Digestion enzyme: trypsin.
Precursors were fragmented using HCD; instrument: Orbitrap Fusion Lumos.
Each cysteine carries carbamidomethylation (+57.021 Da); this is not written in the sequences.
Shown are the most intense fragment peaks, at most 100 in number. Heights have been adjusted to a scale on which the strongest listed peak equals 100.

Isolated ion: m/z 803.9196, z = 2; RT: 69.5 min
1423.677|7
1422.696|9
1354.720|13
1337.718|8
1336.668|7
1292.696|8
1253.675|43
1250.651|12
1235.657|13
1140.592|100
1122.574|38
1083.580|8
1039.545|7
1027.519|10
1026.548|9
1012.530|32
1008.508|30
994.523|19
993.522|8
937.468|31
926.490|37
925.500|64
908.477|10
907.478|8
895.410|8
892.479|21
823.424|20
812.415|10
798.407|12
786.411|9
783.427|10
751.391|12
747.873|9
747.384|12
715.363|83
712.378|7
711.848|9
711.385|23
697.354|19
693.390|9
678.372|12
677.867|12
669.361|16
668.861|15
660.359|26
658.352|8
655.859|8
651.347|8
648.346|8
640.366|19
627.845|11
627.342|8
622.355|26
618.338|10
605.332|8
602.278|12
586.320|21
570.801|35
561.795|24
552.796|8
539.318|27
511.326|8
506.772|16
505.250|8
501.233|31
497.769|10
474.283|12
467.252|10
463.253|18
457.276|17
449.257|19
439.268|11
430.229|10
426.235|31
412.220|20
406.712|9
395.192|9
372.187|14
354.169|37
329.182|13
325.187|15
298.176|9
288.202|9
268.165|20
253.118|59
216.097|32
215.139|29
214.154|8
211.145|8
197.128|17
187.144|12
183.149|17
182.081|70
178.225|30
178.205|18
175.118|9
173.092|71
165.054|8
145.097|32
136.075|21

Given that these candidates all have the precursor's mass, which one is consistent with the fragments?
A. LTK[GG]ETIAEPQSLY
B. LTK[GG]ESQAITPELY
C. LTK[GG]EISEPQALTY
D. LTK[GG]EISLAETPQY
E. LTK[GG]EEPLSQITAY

The answer is LTK[GG]EEPLSQITAY, option E. Matched fragment ions of the b and y series: 5 for A, 5 for B, 10 for C, 5 for D and 22 for E.

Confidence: 99%
Assigned peaks: 182.08 y1, 253.12 y2, 354.17 y3, 467.25 y4, 892.48 y8, 747.38 y12++, 215.14 b2, 457.28 b3, 586.32 b4, 715.36 b5, 812.42 b6, 406.71 b6++, 925.50 b7, 463.25 b7++, 1012.53 b8, 506.77 b8++, 1140.59 b9, 570.80 b9++, 1253.68 b10, 627.34 b10++, 1354.72 b11, 677.87 b11++, 197.13 b2-H2O, 439.27 b3-H2O, 697.35 b5-H2O, 907.48 b7-H2O, 908.48 b7-NH3, 994.52 b8-H2O, 497.77 b8-H2O++, 1122.57 b9-H2O, 561.80 b9-H2O++, 1235.66 b10-H2O, 618.34 b10-H2O++, 668.86 b11-H2O++, 187.14 a2, 145.10 int TA-CO, 173.09 int TA, 183.15 int PL-CO, 211.15 int PL, 216.10 int SQ, 298.18 int PLS, 329.18 int LSQ, 372.19 int K[GG]E, 426.24 int PLSQ, 430.23 int SQIT, 501.23 int K[GG]EE, 539.32 int PLSQI, 602.28 int TK[GG]EE, 640.37 int PLSQIT, 136.08 imm. Y, 627.85 b10++ isotope, 669.36 b11-H2O++ isotope, 678.37 b11++ isotope